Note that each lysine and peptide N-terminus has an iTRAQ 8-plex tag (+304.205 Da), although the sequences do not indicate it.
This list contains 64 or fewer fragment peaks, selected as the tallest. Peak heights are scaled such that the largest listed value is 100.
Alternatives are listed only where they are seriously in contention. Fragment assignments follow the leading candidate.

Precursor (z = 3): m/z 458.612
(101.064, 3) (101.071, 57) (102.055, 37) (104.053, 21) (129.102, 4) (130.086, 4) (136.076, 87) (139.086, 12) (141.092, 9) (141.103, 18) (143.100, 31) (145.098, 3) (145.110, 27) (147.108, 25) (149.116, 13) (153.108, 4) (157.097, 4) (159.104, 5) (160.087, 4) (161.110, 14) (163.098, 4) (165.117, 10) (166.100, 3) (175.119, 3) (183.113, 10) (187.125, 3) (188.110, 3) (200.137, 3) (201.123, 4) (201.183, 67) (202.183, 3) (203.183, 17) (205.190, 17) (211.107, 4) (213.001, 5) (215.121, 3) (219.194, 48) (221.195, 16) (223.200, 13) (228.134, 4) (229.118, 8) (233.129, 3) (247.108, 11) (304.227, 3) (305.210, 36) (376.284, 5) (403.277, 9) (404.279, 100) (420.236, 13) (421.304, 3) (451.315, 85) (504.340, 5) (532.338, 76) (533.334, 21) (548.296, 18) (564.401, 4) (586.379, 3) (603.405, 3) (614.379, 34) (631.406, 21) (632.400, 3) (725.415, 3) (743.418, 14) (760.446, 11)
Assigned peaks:
451.315: y(1)
614.379: y(2)
404.279: b(1)
532.338: b(3)
760.446: b(5)
376.284: a(1)
504.340: a(3)
136.076: imm Y
305.210: whole tag
ID: VAGDLYK, leaning
Neutral mass: 1372.814 Da

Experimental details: Species: Acanthochromis polyacanthus. Experimental condition: material: whole brain; time: juvenile, 5 weeks old; extract: protein, tryptic peptides, SCX fractionated; mixed channels: control and elevated CO2 (short-term, long-term, inter-generational) for sensitive and tolerant parental phenotypes. Protein cleavage by trypsin. Analysis was carried out on Q Exactive HF.